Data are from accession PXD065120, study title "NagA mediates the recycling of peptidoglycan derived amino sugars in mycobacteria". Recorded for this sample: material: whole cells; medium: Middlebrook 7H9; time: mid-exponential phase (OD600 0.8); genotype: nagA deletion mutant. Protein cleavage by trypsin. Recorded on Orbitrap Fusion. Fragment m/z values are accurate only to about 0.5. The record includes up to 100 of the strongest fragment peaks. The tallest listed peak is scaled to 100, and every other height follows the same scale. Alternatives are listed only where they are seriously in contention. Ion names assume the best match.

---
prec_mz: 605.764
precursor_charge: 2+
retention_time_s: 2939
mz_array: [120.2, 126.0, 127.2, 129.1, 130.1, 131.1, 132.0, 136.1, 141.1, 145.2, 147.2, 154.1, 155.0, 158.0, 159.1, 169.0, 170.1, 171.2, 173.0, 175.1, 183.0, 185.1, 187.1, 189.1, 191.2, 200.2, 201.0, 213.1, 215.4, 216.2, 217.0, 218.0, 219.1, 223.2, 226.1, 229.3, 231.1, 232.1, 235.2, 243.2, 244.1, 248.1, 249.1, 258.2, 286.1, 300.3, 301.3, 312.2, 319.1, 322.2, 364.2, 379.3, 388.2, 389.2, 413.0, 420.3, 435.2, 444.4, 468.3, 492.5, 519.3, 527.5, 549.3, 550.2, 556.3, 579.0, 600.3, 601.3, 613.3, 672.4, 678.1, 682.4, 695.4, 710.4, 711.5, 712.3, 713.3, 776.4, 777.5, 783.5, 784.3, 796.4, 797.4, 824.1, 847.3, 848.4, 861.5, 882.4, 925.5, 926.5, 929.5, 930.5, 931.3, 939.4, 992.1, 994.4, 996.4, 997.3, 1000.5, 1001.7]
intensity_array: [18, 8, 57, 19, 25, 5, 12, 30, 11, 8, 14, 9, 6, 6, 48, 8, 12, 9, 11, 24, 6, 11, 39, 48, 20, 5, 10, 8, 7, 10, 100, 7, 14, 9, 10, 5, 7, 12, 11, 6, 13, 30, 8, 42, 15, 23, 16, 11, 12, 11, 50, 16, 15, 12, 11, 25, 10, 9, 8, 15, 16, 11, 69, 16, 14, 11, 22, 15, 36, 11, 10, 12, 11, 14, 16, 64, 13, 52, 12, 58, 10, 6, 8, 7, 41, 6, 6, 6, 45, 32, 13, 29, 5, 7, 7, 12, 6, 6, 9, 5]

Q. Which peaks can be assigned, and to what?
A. 175.1 = y1+ +R | 322.2 = y2+ +M[+15.9949] | 556.3 = y4+ +SF | 613.3 = y5+ +G | 776.4 = y6+ +Y | 847.3 = y7+ +A | 994.4 = y8+ +F | 217.0 = b2+ +SE | 364.2 = b3+ +F | 435.2 = b4+ +A | 189.1 = a2+ | 861.5 = a8+ | 120.2 = Imm-F | 136.1 = Imm-Y | 777.5 = y6+ M+1 | 848.4 = y7+ M+1

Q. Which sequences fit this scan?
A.
#1 SEFAYGSFM[+15.9949]R	0.99